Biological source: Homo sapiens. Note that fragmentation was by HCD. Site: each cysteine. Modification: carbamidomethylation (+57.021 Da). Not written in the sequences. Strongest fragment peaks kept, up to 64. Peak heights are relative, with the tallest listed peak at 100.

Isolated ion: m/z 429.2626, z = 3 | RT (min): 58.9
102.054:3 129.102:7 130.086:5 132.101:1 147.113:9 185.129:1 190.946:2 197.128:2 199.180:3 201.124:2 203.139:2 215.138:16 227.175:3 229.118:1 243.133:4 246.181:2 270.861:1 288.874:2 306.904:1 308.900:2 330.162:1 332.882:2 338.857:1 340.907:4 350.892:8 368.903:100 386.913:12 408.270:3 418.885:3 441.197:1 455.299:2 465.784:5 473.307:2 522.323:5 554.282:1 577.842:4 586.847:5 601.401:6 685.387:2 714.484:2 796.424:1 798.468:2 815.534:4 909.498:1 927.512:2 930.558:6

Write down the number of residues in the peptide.
Residue count: 11.

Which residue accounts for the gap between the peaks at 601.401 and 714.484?
Spacing 113.083 -> leucine or isoleucine (L/I), residue mass 113.084.

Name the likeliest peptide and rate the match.
LELDTIKNLVK (prob. 99%)

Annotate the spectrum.
102.054 immonium E, 129.102 y_1-H2O, 130.086 y_1-NH3, 147.113 y_1, 215.138 a_2, 243.133 b_2, 246.181 y_2, 408.270 y_7²⁺, 455.299 y_4-H2O, 465.784 y_8²⁺, 473.307 y_4, 522.323 y_9²⁺, 554.282 b_5-H2O, 577.842 y_10-H2O²⁺, 586.847 y_10²⁺, 601.401 y_5, 714.484 y_6, 815.534 y_7, 909.498 b_8-H2O, 927.512 b_8, 930.558 y_8